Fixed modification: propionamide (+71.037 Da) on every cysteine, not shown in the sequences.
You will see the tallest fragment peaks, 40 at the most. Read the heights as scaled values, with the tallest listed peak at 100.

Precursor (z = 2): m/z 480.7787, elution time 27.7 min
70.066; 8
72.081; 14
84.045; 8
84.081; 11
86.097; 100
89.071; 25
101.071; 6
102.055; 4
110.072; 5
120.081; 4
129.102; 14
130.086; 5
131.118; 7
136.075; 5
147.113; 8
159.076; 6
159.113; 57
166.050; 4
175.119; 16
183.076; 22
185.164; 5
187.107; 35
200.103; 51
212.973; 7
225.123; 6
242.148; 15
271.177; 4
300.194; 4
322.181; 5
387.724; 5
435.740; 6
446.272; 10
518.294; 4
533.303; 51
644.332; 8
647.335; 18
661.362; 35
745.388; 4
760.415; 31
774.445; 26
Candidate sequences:
#1 SVIQSASIR [0.99]
Theoretical neutral mass: 959.5400 Da
Precursor error: +3.0 ppm
Backbone bonds with an ion: 5 of 8
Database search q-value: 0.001
From protein: sn-1-specific diacylglycerol lipase ABHD11 (ABHD11, Q3SZ73)
Position in protein: 196-204
Measured neutral mass: 959.543 Da
Order taken from the database: S1-V2, A6-I8
Peak identities: 72.081 is immonium V; 84.045 is immonium Q-NH3; 86.097 is immonium L/I; 101.071 is immonium Q; 159.076 is int SA; 159.113 is a2; 175.119 is y1; 187.107 is b2; 242.148 is int IQ; 271.177 is y2-NH3; 300.194 is b3; 322.181 is y6-H2O 2+; 387.724 is y7 2+; 446.272 is y4; 533.303 is y5; 644.332 is y6-NH3; 661.362 is y6; 774.445 is y7

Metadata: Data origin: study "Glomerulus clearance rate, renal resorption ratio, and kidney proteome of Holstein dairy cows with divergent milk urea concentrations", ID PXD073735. Sample origin: Bos taurus. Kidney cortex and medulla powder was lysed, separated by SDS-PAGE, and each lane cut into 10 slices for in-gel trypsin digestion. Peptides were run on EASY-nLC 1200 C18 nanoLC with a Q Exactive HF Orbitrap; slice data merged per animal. Conditions of this sample: strain: German Holstein; material: kidney cortex and medulla; medium: total mixed ration, 15% crude protein. Peptides were generated by digestion with trypsin. Acquisition was done on Q Exactive HF.